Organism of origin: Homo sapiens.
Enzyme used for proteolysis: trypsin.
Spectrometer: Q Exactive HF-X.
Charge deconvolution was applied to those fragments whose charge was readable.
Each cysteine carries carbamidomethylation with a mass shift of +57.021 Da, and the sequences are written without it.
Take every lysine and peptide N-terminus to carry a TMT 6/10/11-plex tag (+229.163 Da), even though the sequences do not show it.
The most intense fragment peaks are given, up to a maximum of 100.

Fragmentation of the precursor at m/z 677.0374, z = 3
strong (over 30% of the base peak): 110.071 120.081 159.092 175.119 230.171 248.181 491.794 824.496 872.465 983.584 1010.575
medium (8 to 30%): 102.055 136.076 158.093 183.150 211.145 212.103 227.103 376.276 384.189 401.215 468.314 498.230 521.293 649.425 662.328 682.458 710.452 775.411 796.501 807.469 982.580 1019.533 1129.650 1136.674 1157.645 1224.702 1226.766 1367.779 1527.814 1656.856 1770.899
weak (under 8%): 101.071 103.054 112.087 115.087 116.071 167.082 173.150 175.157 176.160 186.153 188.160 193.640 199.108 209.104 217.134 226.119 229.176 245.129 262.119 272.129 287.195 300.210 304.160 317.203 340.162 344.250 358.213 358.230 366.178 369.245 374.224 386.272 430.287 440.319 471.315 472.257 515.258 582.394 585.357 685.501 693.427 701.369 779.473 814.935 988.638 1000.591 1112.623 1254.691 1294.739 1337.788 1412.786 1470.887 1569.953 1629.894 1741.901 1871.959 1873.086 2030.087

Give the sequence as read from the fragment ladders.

The precursor appears at m/z 677.0374 with charge 3+; its neutral mass is 2028.090 Da.

y ions, from the C-terminus, starting at water plus a proton (19.018):
y1 175.119: +156.101 = R
y2 304.160: +129.041 = E
y3 401.215: +97.055 = P
y4 515.258: +114.043 = N
y5 662.328: +147.070 = F
y6 775.411: +113.083 = L/I
y7 872.465: +97.054 = P
y8 1019.533: +147.068 = F
From the last y ion to the whole peptide (MH+): 1009.56 = an unread stretch

Here is the b series, read from the N-terminus and starting from a proton (1.007):
b1 386.272: +385.265 = R with the terminal +229.16
b3 582.394: +196.122 = a gap that fits P + V (order open)
b4 710.452: +128.058 = Q
b5 824.496: +114.044 = N
b6 1010.575: +186.079 = W
b7 1157.645: +147.070 = F
b8 1254.691: +97.046 = P
b9 1367.779: +113.088 = L/I

What the steps support is R[196.122 Da]QNWFPLFNPER; they leave the rest open. L stands for leucine or isoleucine, which have the same mass.

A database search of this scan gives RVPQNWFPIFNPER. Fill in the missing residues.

Gap 196.122 -> VP (196.121)
Its calculated mass is 2028.090 Da, and the precursor gives 2028.090.

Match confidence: 99%
Ions assigned:
Imm-Q 101.071
Imm-E 102.055
Imm-R-NH3 112.087
Imm-F 120.081
y1-NH3 158.093
Imm-W 159.092
y1 175.119
int(PI-CO) 183.150
b1^2+ 193.640
int(PE-CO) 199.108
int(PI) 211.145
int(NP) 212.103
int(FP-CO) 217.134
int(PQ) 226.119
int(PE) 227.103
cleaved tag 230.171
int(FP) 245.129
int(FN) 262.119
y2 304.160
int(PQN) 340.162
int(FPI) 358.213
y3-NH3 384.189
b1 386.272
y3 401.215
b2-NH3 468.314
int(PIFN) 472.257
y4-NH3 498.230
y4 515.258
b3 582.394
y5 662.328
a4 682.458
b4-NH3 693.427
b4 710.452
y6 775.411
a5 796.501
b5-NH3 807.469
b5 824.496
y7 872.465
a6 982.580
b6 1010.575
y8 1019.533
a7 1129.650
b7 1157.645
b8 1254.691
b9 1367.779